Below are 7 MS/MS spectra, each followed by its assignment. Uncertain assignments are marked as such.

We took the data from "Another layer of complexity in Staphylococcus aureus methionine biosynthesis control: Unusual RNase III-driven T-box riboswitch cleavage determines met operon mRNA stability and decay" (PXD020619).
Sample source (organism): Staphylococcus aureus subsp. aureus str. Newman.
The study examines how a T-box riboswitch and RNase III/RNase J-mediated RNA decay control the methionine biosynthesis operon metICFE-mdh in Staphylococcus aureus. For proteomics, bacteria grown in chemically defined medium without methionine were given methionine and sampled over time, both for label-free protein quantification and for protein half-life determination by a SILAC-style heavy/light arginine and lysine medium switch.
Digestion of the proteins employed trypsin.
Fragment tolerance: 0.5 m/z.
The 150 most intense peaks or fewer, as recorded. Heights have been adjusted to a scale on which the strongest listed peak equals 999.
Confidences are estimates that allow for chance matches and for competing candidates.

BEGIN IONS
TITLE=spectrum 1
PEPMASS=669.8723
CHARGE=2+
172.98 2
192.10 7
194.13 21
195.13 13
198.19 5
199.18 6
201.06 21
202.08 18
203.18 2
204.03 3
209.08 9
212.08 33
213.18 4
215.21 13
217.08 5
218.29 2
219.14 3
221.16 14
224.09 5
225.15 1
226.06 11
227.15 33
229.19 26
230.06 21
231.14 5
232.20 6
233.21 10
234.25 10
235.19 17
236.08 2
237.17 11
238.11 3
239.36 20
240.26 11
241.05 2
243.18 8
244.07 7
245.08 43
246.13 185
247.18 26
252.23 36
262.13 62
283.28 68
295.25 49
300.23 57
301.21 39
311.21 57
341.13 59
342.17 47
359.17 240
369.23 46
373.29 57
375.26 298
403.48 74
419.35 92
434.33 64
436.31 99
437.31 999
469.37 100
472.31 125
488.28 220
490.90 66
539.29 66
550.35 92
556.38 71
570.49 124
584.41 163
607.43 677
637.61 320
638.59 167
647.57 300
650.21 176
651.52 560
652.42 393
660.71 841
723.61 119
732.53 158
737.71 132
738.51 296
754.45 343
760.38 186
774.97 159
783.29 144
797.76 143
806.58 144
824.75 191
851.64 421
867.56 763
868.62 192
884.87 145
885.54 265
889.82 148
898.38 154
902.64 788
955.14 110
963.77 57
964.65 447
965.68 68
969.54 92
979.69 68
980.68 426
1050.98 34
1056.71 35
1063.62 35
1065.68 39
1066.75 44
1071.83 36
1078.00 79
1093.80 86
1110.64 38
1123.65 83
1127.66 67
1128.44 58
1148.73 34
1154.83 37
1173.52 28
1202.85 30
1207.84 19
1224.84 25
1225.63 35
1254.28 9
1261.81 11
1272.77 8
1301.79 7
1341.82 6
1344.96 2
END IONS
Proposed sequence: MNIILM(ox)GLPGAGK(+8)
Confidence: 99%
Calculated mass: 1337.7291 Da
Assigned peaks: 194.13 (y(2)-H2O), 212.08 (y(2)), 229.19 (b(2)-NH3), 246.13 (b(2)), 283.28 (y(3)), 341.13 (b(3)-H2O), 359.17 (b(3)), 419.35 (y(5)-H2O), 434.33 (y(9) 2+), 437.31 (y(5)), 472.31 (b(4)), 490.90 (y(10) 2+), 550.35 (y(6)), 607.43 (y(7)), 660.71 (parent-H2O 2+), 732.53 (b(6)), 754.45 (y(8)), 867.56 (y(9)), 868.62 (y(9) M+1), 885.54 (b(8)-NH3), 902.64 (b(8)), 980.68 (y(10)), 1056.71 (b(10)), 1093.80 (y(11)), 1110.64 (b(11)-NH3), 1127.66 (b(11))

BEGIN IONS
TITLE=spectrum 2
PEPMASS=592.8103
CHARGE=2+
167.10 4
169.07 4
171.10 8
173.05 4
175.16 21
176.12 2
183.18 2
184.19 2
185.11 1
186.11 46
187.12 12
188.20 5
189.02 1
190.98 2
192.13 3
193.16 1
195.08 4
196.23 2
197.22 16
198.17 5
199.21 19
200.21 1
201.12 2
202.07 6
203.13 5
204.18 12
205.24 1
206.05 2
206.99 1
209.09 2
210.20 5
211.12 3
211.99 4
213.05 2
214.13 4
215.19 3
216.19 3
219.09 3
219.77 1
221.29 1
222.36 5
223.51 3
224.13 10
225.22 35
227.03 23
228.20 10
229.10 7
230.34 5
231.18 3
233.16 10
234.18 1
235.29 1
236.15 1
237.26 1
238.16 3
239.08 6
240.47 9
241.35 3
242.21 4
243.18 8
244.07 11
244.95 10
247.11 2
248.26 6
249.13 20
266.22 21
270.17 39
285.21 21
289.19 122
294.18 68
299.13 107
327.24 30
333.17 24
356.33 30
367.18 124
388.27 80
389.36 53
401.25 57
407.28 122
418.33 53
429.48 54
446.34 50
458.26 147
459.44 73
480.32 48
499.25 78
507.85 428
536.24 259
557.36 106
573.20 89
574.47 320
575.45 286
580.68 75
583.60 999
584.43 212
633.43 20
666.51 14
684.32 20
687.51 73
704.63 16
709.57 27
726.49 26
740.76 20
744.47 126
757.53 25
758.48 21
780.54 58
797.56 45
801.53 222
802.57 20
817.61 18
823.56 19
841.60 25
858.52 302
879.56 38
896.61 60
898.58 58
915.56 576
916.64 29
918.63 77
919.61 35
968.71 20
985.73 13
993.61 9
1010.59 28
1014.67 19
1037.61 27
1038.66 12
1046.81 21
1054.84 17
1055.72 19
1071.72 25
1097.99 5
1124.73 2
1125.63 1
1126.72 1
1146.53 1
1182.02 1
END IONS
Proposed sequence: IGVGGGGNNAVNR
Confidence: 99%
Calculated mass: 1183.6058 Da
Assigned peaks: 175.16 (y(1)), 270.17 (b(3)), 289.19 (y(2)), 327.24 (b(4)), 356.33 (a(5)), 388.27 (y(3)), 458.26 (y(10) 2+), 480.32 (b(7)-H2O), 507.85 (y(11) 2+), 536.24 (y(12) 2+), 583.60 (parent-H2O 2+), 687.51 (y(6)), 726.49 (b(9)), 744.47 (y(7)), 780.54 (b(10)-NH3), 797.56 (b(10)), 801.53 (y(8)), 802.57 (y(8) M+1), 858.52 (y(9)), 879.56 (b(11)-NH3), 896.61 (b(11)), 898.58 (y(10)-NH3), 915.56 (y(10)), 916.64 (y(10) M+1), 1010.59 (b(12)), 1071.72 (y(12))

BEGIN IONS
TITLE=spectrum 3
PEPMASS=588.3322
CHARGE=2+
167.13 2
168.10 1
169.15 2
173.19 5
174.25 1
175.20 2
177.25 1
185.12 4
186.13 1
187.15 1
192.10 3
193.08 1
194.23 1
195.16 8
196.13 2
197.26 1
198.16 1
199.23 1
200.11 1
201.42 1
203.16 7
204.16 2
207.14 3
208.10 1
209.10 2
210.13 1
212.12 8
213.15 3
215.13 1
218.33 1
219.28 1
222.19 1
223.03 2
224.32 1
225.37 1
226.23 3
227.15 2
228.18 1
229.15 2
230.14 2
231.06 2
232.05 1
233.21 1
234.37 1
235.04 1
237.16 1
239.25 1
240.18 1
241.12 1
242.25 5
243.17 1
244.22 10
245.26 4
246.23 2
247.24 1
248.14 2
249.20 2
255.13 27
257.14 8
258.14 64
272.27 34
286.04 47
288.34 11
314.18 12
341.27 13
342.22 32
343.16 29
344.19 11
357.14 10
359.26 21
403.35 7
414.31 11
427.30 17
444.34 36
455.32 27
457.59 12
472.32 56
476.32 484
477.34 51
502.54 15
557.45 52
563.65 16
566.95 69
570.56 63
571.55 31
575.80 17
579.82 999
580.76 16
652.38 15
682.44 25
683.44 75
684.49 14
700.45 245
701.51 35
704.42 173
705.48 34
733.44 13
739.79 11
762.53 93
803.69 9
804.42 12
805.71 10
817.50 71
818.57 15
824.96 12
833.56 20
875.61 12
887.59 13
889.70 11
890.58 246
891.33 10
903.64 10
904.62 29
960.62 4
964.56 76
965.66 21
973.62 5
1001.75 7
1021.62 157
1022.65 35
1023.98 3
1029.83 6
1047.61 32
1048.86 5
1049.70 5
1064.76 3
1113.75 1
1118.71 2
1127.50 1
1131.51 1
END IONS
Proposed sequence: (+26)-KGFLLDGFPR
Confidence: 85%
Calculated mass: 1174.6499 Da
Assigned peaks: 255.13 (y(2)-NH3), 272.27 (y(2)), 342.22 (b(3)-NH3), 359.26 (b(3)), 444.34 (a(4)), 455.32 (b(4)-NH3), 472.32 (b(4)), 476.32 (y(4)), 477.34 (y(4) M+1), 557.45 (a(5)), 579.82 (parent-H2O 2+), 682.44 (b(6)-H2O), 683.44 (b(6)-NH3), 684.49 (b(6)-NH3 M+1), 700.45 (b(6)), 701.51 (b(6) M+1), 704.42 (y(6)), 705.48 (y(6) M+1), 817.50 (y(7)), 818.57 (y(7) M+1), 904.62 (b(8)), 964.56 (y(8)), 965.66 (y(8) M+1), 1021.62 (y(9)), 1022.65 (y(9) M+1)

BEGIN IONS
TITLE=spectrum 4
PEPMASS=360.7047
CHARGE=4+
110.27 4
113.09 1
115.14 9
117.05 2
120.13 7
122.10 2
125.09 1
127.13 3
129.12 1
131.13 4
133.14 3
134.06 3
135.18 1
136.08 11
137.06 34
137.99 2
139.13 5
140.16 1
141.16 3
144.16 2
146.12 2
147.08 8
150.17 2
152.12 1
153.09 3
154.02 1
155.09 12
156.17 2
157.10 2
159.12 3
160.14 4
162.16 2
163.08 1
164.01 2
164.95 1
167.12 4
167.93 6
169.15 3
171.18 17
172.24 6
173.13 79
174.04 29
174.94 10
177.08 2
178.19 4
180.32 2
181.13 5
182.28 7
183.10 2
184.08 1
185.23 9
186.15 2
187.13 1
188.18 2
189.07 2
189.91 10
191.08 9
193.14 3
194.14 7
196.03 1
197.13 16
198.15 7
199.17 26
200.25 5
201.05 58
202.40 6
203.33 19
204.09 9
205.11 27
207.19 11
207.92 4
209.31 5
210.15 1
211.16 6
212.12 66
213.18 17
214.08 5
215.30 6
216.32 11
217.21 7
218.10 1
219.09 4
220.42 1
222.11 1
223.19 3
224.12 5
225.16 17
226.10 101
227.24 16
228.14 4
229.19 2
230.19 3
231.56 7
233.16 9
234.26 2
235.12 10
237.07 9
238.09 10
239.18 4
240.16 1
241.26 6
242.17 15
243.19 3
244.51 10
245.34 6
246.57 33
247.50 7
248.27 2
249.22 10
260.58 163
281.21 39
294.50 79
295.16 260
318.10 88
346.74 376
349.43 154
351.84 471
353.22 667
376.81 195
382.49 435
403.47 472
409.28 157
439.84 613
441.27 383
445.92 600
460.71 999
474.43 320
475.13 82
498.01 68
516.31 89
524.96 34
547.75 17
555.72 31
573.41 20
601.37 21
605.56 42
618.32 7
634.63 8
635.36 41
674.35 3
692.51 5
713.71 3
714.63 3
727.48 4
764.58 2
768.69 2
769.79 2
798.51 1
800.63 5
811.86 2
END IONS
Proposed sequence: R(+10)QPQDIGIHSIR(+10)
Confidence: 90%
Calculated mass: 1438.7908 Da
Assigned peaks: 260.58 (b(4) 2+), 281.21 (y(2)-NH3), 295.16 (b(2)), 318.10 (b(5) 2+ or y(5) 2+), 346.74 (y(6) 2+), 376.81 (y(10)-H2O 3+), 403.47 (y(7) 2+ or b(7) 2+), 460.71 (y(8) 2+), 524.96 (y(9) 2+)

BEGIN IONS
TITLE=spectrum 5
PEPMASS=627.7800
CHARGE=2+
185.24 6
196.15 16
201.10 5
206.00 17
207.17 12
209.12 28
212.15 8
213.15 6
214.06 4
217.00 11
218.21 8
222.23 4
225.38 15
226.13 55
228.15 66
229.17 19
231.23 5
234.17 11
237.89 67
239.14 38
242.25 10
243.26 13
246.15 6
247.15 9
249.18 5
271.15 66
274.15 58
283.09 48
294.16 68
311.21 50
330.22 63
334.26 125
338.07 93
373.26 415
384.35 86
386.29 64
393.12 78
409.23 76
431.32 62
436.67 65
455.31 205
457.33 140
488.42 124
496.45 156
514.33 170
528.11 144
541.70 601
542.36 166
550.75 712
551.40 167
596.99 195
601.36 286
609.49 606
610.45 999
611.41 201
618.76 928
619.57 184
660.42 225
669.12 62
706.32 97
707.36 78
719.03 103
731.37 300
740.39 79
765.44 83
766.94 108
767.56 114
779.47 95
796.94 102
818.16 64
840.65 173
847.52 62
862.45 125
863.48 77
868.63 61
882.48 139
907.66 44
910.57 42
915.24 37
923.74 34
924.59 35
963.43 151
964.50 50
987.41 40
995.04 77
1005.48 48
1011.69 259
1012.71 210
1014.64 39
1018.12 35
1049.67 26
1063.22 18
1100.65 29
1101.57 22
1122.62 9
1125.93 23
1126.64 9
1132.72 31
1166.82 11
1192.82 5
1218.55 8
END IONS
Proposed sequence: GPHTMAGDDPTR
Confidence: 99%
Calculated mass: 1253.5459 Da
Assigned peaks: 274.15 (b(3)-H2O), 373.26 (y(3)), 384.35 (b(8) 2+), 393.12 (b(4)), 488.42 (y(4)), 550.75 (y(10) 2+), 618.76 (parent-H2O 2+), 660.42 (y(6)), 731.37 (y(7)), 862.45 (y(8)), 863.48 (y(8) M+1), 882.48 (b(9)), 963.43 (y(9)), 964.50 (y(9) M+1), 1100.65 (y(10)), 1101.57 (y(10) M+1)

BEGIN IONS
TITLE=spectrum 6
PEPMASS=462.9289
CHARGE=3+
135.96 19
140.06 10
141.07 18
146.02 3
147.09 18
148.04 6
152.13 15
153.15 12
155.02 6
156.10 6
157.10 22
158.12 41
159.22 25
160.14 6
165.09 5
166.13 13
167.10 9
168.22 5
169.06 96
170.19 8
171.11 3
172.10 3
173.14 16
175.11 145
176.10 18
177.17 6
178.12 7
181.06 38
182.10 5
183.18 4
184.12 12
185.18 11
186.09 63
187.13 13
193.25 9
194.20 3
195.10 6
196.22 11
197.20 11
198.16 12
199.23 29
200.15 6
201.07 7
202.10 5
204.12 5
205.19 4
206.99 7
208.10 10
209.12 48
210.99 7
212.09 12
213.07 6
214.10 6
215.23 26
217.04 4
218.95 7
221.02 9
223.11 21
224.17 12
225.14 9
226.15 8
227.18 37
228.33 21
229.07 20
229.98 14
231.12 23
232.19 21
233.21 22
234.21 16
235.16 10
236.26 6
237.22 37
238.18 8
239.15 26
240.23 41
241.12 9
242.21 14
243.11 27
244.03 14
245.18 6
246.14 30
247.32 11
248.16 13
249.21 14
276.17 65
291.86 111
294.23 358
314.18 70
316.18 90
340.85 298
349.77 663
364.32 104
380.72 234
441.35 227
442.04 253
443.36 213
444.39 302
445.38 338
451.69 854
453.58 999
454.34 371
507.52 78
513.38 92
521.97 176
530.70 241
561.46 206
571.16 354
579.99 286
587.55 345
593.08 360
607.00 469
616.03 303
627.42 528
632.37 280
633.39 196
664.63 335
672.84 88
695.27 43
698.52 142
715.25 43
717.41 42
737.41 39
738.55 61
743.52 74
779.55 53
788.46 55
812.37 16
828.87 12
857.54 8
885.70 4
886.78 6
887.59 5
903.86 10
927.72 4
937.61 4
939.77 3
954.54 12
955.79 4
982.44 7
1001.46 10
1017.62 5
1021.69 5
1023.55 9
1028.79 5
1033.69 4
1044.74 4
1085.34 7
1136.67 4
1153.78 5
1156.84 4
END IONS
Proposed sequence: (cam)-RLNYRPNAVAR
Confidence: 70%
Assigned peaks: 157.10 (y(1)-H2O), 158.12 (y(1)-NH3), 175.11 (y(1)), 186.09 (a(1)), 246.14 (y(2)), 314.18 (y(6) 2+), 380.72 (b(5) 2+), 441.35 (b(3)), 521.97 (b(8) 2+), 571.16 (b(9) 2+), 587.55 (y(10) 2+), 607.00 (b(10) 2+), 627.42 (y(6)), 743.52 (b(5)-NH3)

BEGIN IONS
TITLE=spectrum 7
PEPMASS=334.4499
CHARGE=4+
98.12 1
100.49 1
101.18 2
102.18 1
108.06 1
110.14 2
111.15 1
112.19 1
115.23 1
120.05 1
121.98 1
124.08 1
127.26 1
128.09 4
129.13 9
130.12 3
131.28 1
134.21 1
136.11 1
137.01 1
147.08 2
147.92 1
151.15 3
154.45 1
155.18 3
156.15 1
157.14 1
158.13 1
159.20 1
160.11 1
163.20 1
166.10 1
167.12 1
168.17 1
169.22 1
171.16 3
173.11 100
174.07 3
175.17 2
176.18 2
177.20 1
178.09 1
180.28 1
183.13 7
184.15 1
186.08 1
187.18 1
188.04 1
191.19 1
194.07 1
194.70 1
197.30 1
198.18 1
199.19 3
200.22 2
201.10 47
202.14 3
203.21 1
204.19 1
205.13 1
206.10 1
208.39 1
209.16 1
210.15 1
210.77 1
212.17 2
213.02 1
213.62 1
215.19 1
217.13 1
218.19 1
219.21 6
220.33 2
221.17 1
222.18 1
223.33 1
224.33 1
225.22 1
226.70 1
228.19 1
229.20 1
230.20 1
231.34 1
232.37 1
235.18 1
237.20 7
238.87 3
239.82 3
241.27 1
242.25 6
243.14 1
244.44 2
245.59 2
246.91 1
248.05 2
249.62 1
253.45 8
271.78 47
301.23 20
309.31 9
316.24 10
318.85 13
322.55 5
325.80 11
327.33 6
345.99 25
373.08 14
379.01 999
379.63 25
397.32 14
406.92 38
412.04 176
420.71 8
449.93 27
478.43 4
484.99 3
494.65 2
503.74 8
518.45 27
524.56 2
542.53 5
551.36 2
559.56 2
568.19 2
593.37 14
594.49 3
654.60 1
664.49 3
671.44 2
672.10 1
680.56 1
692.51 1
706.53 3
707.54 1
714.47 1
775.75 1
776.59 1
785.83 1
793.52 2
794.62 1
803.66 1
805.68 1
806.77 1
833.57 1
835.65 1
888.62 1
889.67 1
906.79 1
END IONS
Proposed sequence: TVVHNIELKPGK
Confidence: 99%
Calculated mass: 1333.7718 Da
Assigned peaks: 173.11 (a(2)), 201.10 (b(2)), 271.78 (y(5) 2+), 345.99 (y(9) 3+), 379.01 (y(10) 3+), 412.04 (y(11) 3+), 449.93 (y(8) 2+)